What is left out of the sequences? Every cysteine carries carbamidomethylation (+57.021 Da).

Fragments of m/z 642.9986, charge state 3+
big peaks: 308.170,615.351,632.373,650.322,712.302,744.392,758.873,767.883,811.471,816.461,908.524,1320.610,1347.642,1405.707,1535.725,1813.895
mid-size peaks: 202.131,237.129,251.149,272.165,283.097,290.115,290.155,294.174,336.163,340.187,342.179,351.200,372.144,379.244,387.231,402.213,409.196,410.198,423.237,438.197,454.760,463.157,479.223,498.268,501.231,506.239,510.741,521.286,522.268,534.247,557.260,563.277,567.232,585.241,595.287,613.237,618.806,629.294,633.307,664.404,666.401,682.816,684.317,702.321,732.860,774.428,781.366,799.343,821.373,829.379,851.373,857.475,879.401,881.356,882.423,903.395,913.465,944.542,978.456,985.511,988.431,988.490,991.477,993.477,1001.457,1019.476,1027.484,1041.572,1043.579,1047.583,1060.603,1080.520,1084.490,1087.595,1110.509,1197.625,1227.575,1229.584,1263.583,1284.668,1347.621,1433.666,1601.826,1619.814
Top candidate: LGHVDQMTHPFGLTVFK [0.99]
Mods: none
Molecular formula: C89H135N23O23S
Theoretical neutral mass: 1925.9822 Da
Precursor error: -4.3 ppm
Explained intensity: 42%
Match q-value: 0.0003
Organism: Mus musculus
Measured neutral mass: 1925.974 Da
Order not shown by the fragments: G2-H3, V4-D5, L13-T14, V15-K17
Labelled peaks:
  908.524 y8
  758.873 b14-H2O^2
  1320.610 b12
  308.170 b3
  1813.895 y16
  650.322 b6
  1405.707 y12
  811.471 y7
  615.351 PFGLTV internal
  767.883 b14^2
  454.760 y8^2
  781.366 b7
  1001.457 b9-H2O
  664.404 y6
  1619.814 y14
  633.307 b6-NH3
  501.231 b9-H2O^2
  1019.476 b9
  522.268 b5
  1601.826 y14-H2O
  991.477 a9
  882.423 b8
  336.163 THP internal
  1263.583 b11

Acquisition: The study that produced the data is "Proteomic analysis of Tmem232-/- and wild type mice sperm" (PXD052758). Species sampled: Mus musculus. Conditions of this sample: material: sperm from caudal epididymis; time: 8 weeks old; multiplexed genotypes: Tmem232 knockout and wild type. Digestion was done with trypsin. MS instrument: timsTOF Pro. Processing: isotope clusters collapsed and converted to charge 1; other peaks left as measured.